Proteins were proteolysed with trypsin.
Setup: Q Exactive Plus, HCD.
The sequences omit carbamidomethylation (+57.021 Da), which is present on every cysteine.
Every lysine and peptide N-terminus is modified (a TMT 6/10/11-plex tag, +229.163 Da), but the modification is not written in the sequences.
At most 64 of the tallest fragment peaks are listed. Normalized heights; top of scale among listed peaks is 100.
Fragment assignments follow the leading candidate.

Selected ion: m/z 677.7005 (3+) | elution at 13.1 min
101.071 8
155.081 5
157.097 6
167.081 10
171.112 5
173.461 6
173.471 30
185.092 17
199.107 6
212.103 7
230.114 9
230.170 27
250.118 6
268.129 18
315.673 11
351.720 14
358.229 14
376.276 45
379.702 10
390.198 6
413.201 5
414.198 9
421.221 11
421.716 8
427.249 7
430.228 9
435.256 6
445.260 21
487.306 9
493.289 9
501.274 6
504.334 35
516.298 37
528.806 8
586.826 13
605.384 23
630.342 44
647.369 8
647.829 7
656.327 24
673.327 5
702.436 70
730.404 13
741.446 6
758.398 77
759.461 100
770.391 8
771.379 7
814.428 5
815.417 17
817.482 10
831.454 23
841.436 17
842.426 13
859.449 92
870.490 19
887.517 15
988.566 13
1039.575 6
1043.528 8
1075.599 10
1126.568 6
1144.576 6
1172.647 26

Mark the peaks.
376.276 y1+ +K | 504.334 y2+ +Q | 605.384 y3+ +T | 702.436 y4+ +P | 351.720 y4++ | 759.461 y5+ +G | 887.517 y6+ +Q | 988.566 y7+ +T | 1075.599 y8+ +S | 1172.647 y9+ +P | 586.826 y9++ | 358.229 b1+ +Q | 445.260 b2+ +S | 516.298 b3+ +A | 630.342 b4+ +N | 758.398 b5+ +Q | 859.449 b6+ +T | 1043.528 b8+ +PS | 1144.576 b9+ +T | 487.306 y2-NH3+ | 741.446 y5-H2O+ | 870.490 y6-NH3+ | 435.256 y6-H2O++ | 427.249 b2-H2O+ | 841.436 b6-H2O+ | 842.426 b6-NH3+ | 1126.568 b9-H2O+ | 730.404 a5+ | 831.454 a6+ | 155.081 int(GP) | 157.097 int(PS-CO) | 167.081 int(PS-H2O) | 171.112 int(TP-CO) | 185.092 int(PS) | 199.107 int(TP) | 212.103 int(QT-H2O) | 230.114 int(QT) | 414.198 int(QTPS) | 101.071 immonium Q | 230.170 cleaved tag

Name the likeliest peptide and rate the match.
1) QSANQTPSTQGPTQK (0.99)

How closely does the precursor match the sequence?
Expected m/z 677.7006; deviation -0.1 ppm.

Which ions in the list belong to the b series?
b1, b2, b3, b4, b5, b6, b8 and b9.

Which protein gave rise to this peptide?
Uncharacterized protein (CTHT_0001800, G0RZ59, Chaetomium thermophilum), residues 229 to 243.